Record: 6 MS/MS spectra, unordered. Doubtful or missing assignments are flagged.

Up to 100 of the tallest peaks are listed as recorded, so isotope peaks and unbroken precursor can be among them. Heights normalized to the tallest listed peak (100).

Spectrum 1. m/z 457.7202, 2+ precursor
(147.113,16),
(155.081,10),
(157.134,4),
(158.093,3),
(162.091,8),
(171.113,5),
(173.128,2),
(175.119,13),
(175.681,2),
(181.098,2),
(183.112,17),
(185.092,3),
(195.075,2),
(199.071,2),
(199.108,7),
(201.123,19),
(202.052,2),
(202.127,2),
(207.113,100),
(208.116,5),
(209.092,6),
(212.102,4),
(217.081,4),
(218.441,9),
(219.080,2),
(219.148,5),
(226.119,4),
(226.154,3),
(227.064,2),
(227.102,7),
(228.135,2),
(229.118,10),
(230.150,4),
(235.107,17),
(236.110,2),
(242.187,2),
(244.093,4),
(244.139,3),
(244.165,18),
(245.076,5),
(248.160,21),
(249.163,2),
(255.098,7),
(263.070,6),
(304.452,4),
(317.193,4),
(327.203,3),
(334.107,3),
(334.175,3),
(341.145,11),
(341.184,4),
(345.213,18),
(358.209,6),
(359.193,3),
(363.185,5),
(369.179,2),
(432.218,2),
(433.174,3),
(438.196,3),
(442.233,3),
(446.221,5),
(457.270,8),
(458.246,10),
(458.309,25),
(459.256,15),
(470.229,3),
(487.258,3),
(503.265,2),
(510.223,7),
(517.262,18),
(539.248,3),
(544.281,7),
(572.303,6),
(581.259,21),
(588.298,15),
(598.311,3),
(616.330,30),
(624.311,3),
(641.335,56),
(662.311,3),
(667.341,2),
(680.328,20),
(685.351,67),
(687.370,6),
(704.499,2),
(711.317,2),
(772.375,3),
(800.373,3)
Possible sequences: {"SFVAM(ox)DTK": 0.99}
Fragment ions: 147.11 is y1+, 207.11 is a2+, 208.12 is a2+ M+1, 230.15 is y2-H2O+, 235.11 is b2+, 236.11 is b2+ M+1, 248.16 is y2+, 249.16 is y2+ M+1, 334.11 is internal AM(ox)D, 334.18 is b3+, 363.19 is y3+, 433.17 is internal VAM(ox)D, 446.22 is y4-CH4SO+, 510.22 is y4+, 517.26 is y5-CH4SO+, 581.26 is y5+, 616.33 is y6-CH4SO+, 662.31 is y6-H2O+, 680.33 is y6+

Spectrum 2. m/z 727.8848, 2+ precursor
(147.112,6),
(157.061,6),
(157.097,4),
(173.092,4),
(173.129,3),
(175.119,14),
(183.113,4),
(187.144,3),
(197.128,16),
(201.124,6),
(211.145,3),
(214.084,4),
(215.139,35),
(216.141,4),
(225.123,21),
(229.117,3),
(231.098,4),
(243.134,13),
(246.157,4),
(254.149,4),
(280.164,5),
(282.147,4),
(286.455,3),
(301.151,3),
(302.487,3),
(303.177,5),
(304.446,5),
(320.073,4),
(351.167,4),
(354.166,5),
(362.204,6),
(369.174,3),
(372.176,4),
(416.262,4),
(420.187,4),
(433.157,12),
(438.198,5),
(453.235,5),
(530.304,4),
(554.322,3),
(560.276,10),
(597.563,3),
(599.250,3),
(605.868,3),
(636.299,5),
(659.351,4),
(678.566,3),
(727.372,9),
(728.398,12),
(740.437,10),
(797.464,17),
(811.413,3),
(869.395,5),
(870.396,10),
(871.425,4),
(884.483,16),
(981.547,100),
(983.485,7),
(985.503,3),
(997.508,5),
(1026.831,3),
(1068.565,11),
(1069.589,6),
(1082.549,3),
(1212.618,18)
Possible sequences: {"ELGSSPSGPLNIQR": 0.99}
Fragment ions: 175.12 is y1+, 211.15 is internal PL, 215.14 is a2+, 216.14 is a2+ M+1, 225.12 is b2-H2O+, 243.13 is b2+, 282.15 is b3-H2O+, 303.18 is y2+, 369.17 is b4-H2O+, 416.26 is y3+, 530.30 is y4+, 740.44 is y6+, 797.46 is y7+, 884.48 is y8+, 981.55 is y9+, 1068.57 is y10+, 1212.62 is y12+

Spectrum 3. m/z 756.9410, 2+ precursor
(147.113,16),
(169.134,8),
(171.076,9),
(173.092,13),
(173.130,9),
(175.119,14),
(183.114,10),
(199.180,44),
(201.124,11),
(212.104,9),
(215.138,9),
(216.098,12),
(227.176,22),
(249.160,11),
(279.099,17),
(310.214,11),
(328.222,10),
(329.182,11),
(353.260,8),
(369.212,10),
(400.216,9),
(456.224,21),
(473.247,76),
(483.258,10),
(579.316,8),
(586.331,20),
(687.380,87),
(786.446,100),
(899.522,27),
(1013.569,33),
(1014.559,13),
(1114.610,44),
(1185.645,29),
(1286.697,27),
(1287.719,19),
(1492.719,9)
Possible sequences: {"LLTATNLVTLPNSR": 0.99}
Fragment ions: 173.09 is internal TA, 173.13 is internal VT-CO, 175.12 is y1+, 183.11 is internal VT-H2O, 199.18 is a2+, 201.12 is internal VT, 212.10 is internal PN, 215.14 is internal LT, 216.10 is internal TN, 227.18 is b2+, 310.21 is b3-H2O+, 328.22 is b3+, 329.18 is internal TNL, 400.22 is internal ATNL, 456.22 is y4-NH3+, 473.25 is y4+, 586.33 is y5+, 687.38 is y6+, 786.45 is y7+, 899.52 is y8+, 1013.57 is y9+, 1114.61 is y10+, 1185.65 is y11+, 1286.70 is y12+

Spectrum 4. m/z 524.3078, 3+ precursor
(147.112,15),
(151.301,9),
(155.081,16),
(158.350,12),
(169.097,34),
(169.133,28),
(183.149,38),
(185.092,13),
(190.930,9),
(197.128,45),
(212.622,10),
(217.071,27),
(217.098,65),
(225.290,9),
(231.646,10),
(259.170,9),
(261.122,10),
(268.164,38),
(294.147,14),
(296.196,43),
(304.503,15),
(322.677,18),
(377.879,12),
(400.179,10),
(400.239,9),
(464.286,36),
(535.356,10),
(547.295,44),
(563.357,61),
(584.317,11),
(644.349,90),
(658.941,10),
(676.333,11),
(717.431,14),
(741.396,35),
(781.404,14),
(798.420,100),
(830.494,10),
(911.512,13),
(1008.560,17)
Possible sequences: {"RAMITPALREALTK": 0.45, "RAMITAPLREALTK": 0.10, "anything else": 0.45}
Fragment ions (top candidate): 147.11 is y1+, 717.43 is y6+, 741.40 is b7+, 830.49 is y7+

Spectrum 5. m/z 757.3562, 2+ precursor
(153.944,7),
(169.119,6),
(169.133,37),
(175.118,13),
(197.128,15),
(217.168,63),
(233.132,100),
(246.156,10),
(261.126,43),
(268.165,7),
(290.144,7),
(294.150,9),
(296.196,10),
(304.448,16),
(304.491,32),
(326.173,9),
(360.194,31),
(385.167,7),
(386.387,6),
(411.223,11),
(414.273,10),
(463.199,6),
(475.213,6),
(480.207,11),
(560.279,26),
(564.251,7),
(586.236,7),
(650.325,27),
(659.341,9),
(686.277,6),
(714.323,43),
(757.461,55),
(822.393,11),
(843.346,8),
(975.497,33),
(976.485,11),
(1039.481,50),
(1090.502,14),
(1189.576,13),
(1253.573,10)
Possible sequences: {"M(ox)IVDPVEPHGEM(ox)K": 0.99}
Fragment ions: 197.13 is b2-CH4SO+, 233.13 is a2+, 261.13 is b2+, 294.15 is y2+, 296.20 is b3-CH4SO+, 360.19 is b3+, 411.22 is b4-CH4SO+, 463.20 is y8-NH3++, 475.21 is b4+, 480.21 is y4+, 560.28 is internal PVEPH, 650.33 is y6-CH4SO+, 714.32 is y6+, 843.35 is y7+, 1039.48 is y9+, 1189.58 is y11-CH4SO+, 1253.57 is y11+

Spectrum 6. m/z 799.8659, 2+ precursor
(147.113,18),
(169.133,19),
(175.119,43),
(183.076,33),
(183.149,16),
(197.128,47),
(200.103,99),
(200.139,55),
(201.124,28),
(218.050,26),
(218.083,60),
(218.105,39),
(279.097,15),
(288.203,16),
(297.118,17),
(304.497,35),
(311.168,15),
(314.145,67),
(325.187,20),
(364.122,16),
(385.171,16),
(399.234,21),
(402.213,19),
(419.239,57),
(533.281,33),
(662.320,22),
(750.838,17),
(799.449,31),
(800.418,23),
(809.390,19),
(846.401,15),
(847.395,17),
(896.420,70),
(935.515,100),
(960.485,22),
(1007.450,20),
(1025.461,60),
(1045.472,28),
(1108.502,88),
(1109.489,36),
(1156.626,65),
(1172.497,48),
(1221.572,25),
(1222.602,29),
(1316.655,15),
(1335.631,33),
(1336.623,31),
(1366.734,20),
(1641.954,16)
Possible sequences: {"AQNIM(ox)ESFENPFR": 0.99}
Fragment ions: 175.12 is y1+, 183.08 is b2-NH3+, 200.10 is b2+, 297.12 is b3-NH3+, 314.15 is b3+, 402.21 is y3-NH3+, 419.24 is y3+, 533.28 is y4+, 662.32 is y5+, 809.39 is y6+, 896.42 is y7+, 1007.45 is y8-H2O+, 1025.46 is y8+, 1108.50 is y9-CH4SO+, 1172.50 is y9+, 1335.63 is y11-CH4SO+, 1336.62 is y11-CH4SO+ M+1

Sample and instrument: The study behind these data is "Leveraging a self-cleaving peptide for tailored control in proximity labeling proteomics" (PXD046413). The sample material stems from Homo sapiens. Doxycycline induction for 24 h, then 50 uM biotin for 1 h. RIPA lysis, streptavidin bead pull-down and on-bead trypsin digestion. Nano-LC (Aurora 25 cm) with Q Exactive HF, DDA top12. Protein cleavage by trypsin. Tandem mass spectra were obtained on Q Exactive HF. Multiply charged fragments may be listed at their singly charged m/z, since the data were charge-deconvoluted.